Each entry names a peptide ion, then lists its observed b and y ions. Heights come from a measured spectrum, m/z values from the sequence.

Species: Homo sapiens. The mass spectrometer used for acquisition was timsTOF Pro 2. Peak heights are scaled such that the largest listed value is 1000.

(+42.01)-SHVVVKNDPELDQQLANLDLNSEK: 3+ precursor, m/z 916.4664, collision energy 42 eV
  239.1188 <460> y4++
  267.1088 <492> b2
  363.1874 <190> y3
  366.1772 <373> b3
  403.7296 <405> b7++
  461.2431 <428> b8++
  465.2456 <341> b4
  466.7378 <405> y8++
  477.2303 <373> y4
  509.7694 <317> b9++
  558.7984 <413> y10++
  564.3140 <516> b5
  574.2908 <389> b10++
  590.3144 <437> y5
  622.8277 <1000> y11++
  630.8328 <246> b11++
  686.8570 <460> y12++
  688.3463 <468> b12++
  692.4090 <190> b6
  705.3414 <254> y6
  752.3755 <341> b13++
  800.9125 <373> y14++
  806.4519 <516> b7
  816.4048 <349> b14++
  818.4254 <206> y7
  872.9468 <238> b15++
  908.4654 <87> b16++
  913.9601 <198> y16++
  921.4789 <182> b8
  932.4683 <381> y8
  965.4869 <302> b17++
  1003.5055 <532> y9
  1028.4951 <175> y18++
  1079.5424 <278> b19++
  1092.5426 <325> y19++
  1116.5895 <214> y10
  1142.0768 <198> y20++
  1147.5742 <79> b10
  1191.6110 <79> y21++
  1193.1058 <286> b21++
  1241.1451 <95> y22++
  1244.6481 <103> y11
  1260.6583 <389> b11
  1372.7067 <167> y12
  1487.7336 <167> y13
  1503.7438 <111> b13

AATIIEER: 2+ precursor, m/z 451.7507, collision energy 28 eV
  244.1292 <101> b3
  304.1616 <95> y2
  433.2041 <286> y3
  546.2882 <1000> y4
  659.3723 <352> y5
  760.4199 <162> y6
  831.4570 <114> y7

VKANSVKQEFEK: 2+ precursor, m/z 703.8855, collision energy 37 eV
  500.2827 <654> b5
  680.3250 <596> y5
  907.4883 <1000> y7
  1131.6157 <731> b10
  1179.6005 <192> y10

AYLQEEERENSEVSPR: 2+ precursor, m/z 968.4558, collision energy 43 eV
  458.2722 <686> y4
  476.2504 <863> b4
  587.3148 <451> y5
  605.2930 <902> b5
  734.3356 <1000> b6
  1202.5760 <412> y10
  1478.6394 <196> b12

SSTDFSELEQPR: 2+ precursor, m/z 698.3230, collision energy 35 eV
  272.1717 <476> y2
  276.1190 <217> b3
  391.1460 <734> b4
  400.2303 <420> y3
  529.2729 <413> y4
  538.2144 <154> b5
  642.3569 <1000> y5
  754.2890 <266> b7
  771.3995 <434> y6
  858.4316 <231> y7
  1005.5000 <671> y8
  1120.5270 <161> y9
  1221.5746 <280> y10

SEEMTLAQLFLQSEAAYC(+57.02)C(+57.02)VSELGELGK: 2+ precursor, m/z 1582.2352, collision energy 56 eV
  317.2183 <1000> y3
  503.2824 <573> y5
  616.3665 <320> y6
  745.4091 <133> y7
  762.3339 <320> b7
  832.4411 <307> y8
  890.3924 <586> b8
  1003.4765 <493> b9
  1091.5402 <440> y10
  1150.5449 <280> b10
  1251.5708 <147> y11
  1263.6289 <133> b11
  1391.6875 <333> b12
  1414.6342 <507> y12
  1485.6713 <573> y13
  1685.7510 <320> y15